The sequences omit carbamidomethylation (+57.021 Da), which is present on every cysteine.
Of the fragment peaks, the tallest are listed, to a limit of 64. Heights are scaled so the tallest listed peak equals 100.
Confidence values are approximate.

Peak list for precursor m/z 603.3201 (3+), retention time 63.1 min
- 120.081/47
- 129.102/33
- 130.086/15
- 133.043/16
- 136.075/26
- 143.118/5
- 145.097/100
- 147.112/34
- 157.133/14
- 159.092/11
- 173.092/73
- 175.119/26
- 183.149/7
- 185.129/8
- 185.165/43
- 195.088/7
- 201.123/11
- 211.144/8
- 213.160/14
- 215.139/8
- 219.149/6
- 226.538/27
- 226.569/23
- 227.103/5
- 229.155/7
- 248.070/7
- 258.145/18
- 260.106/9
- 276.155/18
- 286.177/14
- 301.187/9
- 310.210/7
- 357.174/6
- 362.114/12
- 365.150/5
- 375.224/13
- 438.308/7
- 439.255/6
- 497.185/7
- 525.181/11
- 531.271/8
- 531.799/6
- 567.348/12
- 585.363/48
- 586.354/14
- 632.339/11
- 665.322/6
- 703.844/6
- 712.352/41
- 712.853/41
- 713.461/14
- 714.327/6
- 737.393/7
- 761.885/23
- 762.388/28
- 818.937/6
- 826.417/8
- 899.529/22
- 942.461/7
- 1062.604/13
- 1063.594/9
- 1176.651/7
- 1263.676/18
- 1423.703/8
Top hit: TAIVCSNYWKPIVEK (prob. 0.99)
Modified residues: only the fixed ones | Molecular formula: C83H130N20O23S | Precursor error: +2.6 ppm | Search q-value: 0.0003 | Species: Fervidobacterium changbaicum | Order not shown by the fragments: T1-A2, P11-I12
What each peak is: 147.112 = y(1) +K; 276.155 = y(2) +E; 375.224 = y(3) +V; 585.363 = y(5) +PI; 713.461 = y(6) +K; 899.529 = y(7) +W; 1062.604 = y(8) +Y; 531.799 = y(8)(2+); 1176.651 = y(9) +N; 1263.676 = y(10) +S; 632.339 = y(10)(2+); 1423.703 = y(11) +C; 712.352 = y(11)(2+); 761.885 = y(12)(2+) +V; 173.092 = b(2) +TA; 286.177 = b(3) +I; 129.102 = y(1)-H2O; 130.086 = y(1)-NH3; 258.145 = y(2)-H2O; 567.348 = y(5)-H2O; 703.844 = y(11)-NH3(2+); 145.097 = a(2); 157.133 = int(AI-CO); 183.149 = int(PI-CO); 185.129 = int(AI); 185.165 = int(IV-CO); 211.144 = int(PI); 213.160 = int(IV); 248.070 = int(CS); 260.106 = int(VC); 310.210 = int(PIV); 362.114 = int(CSN); 438.308 = int(KPIV); 439.255 = int(PIVE); 133.043 = immonium C(cam); 136.075 = immonium Y; 159.092 = immonium W; 712.853 = y(11)(2+) M+1; 762.388 = y(12)(2+) M+1

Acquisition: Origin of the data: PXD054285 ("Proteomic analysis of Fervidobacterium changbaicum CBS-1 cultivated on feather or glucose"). The sample material stems from Fervidobacterium changbaicum. Recorded for this sample: strain: CBS-1; genome: CP026721. Protein cleavage by trypsin. The instrument was Orbitrap Exploris 480.